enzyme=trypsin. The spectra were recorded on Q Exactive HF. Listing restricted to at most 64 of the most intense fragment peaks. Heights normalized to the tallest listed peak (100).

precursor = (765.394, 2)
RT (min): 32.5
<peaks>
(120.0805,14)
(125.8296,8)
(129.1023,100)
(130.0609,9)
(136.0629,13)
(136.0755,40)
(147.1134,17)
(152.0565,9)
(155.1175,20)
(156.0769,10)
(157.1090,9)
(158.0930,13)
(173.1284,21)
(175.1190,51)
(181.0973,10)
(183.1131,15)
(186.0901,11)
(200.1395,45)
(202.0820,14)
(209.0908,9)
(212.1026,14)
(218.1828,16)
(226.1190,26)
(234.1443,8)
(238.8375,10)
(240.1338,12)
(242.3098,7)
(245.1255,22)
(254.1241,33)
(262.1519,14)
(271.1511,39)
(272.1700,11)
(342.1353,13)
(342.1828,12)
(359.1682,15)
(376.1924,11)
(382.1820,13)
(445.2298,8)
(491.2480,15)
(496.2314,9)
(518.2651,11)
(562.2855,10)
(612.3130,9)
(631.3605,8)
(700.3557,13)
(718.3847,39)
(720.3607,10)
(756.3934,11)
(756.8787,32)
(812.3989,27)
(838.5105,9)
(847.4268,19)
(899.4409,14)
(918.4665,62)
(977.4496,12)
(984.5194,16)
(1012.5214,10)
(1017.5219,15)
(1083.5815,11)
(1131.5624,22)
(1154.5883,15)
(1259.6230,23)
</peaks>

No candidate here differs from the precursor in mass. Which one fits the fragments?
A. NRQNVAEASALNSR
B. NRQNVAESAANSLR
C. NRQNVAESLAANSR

Final answer: C, NRQNVAESLAANSR.

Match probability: 99%
Peak assignments: {"157.1090": "y(1)-H2O", "158.0930": "y(1)-NH3", "175.1190": "y(1)", "202.0820": "NS internal", "245.1255": "y(2)-NH3", "254.1241": "b(2)-NH3", "262.1519": "y(2)", "271.1511": "b(2)", "359.1682": "y(3)-NH3", "376.1924": "y(3)", "382.1820": "b(3)-NH3", "496.2314": "b(4)-NH3", "518.2651": "y(5)", "612.3130": "b(5)", "631.3605": "y(6)", "718.3847": "y(7)", "756.3934": "parent-H2O++", "756.8787": "parent-NH3++", "812.3989": "b(7)", "847.4268": "y(8)", "899.4409": "b(8)", "918.4665": "y(9)", "984.5194": "a(9)", "1012.5214": "b(9)", "1017.5219": "y(10)", "1131.5624": "y(11)", "1154.5883": "b(11)", "1259.6230": "y(12)"}